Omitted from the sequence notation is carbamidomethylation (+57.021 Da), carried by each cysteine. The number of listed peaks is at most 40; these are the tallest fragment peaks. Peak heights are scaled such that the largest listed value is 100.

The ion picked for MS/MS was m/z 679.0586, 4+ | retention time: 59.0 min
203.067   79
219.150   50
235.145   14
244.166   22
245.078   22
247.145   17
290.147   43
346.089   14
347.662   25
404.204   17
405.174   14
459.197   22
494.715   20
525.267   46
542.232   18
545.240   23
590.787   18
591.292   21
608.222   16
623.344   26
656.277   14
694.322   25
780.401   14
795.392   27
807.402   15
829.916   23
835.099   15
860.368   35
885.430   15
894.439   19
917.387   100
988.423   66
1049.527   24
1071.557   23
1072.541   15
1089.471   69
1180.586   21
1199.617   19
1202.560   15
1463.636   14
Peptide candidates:
1. SDEPGTTEAHLIEMLTAGGFNHDDR: 90%
Monoisotopic mass: 2712.2086 Da
Error: -1.2 ppm
Explained intensity: 49%
Bonds covered: 10 of 24
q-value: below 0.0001
Measured neutral mass: 2712.205 Da
Residues whose order the peaks leave open: S1-D2, E3-M14, G19-F20, D24-R25
Peak identities: 290.147 y2, 405.174 y3, 542.232 y4, 656.277 y5, 860.368 y7, 917.387 y8, 459.197 y8++, 988.423 y9, 494.715 y9++, 1089.471 y10, 545.240 y10++, 1202.560 y11, 203.067 b2, 245.078 int. DE

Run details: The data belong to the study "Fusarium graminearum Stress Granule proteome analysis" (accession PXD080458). The sample was prepared from Fusarium graminearum. Recorded for this sample: extract: stress granule-enriched fraction. Protein cleavage by trypsin. Instrument for these spectra: Q Exactive.